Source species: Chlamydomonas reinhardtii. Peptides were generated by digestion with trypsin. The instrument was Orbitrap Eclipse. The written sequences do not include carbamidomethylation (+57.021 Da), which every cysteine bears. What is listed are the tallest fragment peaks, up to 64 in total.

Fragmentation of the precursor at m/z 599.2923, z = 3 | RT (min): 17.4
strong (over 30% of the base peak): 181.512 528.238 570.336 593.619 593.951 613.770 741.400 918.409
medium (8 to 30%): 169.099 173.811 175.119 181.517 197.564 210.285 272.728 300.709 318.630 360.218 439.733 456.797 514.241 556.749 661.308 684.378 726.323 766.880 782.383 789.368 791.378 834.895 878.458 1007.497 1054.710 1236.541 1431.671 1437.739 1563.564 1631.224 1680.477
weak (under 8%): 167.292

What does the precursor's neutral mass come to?
1794.855 Da = 3 × (m/z − 1.00728).

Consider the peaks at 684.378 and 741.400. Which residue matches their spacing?
The match is glycine (G): gap 57.022, residue mass 57.021.

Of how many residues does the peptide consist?
It contains 17 residues.

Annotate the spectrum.
175.119 (y1) | 439.733 (y9^2+) | 528.238 (b9^2+) | 556.749 (b10^2+) | 570.336 (y6) | 593.619 (prec-NH3^3+) | 593.951 (prec-NH3^3+ 13C) | 613.770 (b11^2+) | 661.308 (b6) | 684.378 (y7) | 726.323 (b14^2+) | 741.400 (y8) | 789.368 (b7) | 878.458 (y9) | 918.409 (b8) | 1007.497 (y10)

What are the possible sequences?
1) RSCASVQEHGNPGAIGR [0.99]